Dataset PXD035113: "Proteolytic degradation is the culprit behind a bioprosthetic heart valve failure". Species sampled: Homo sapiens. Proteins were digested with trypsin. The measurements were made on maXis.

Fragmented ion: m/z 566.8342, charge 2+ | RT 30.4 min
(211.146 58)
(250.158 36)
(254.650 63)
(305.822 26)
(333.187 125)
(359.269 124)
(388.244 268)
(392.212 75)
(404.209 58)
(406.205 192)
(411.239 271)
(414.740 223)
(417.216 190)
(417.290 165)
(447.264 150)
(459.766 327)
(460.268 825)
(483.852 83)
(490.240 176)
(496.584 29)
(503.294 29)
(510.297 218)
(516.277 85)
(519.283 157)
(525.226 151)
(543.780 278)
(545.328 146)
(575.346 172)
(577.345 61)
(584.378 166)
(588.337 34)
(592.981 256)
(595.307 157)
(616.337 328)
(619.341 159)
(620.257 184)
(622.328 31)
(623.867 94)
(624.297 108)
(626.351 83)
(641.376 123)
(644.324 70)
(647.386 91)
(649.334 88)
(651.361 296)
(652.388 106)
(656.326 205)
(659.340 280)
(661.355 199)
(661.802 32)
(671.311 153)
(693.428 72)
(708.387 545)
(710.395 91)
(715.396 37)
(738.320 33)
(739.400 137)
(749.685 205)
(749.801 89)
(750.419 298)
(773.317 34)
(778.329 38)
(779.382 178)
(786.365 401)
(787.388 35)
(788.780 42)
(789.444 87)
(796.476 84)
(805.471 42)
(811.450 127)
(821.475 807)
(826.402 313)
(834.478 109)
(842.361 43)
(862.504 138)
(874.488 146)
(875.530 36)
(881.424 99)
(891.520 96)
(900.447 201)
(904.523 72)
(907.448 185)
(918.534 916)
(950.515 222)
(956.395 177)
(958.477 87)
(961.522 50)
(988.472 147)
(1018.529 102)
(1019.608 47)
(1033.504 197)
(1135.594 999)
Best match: LTPLYE(cam)LVK [85%]
Calculated mass: 1131.6540 Da
Precursor mass error: -0.1 ppm
Explained intensity: 21%
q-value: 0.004
Residues whose order the peaks leave open: L7-K9
Annotation: y3 = 359.269, y6^2 = 411.239, y7^2 = 459.766, y8^2 = 510.297, y4 = 545.328, b5 = 588.337, y5 = 708.387, y6 = 821.475, y7 = 918.534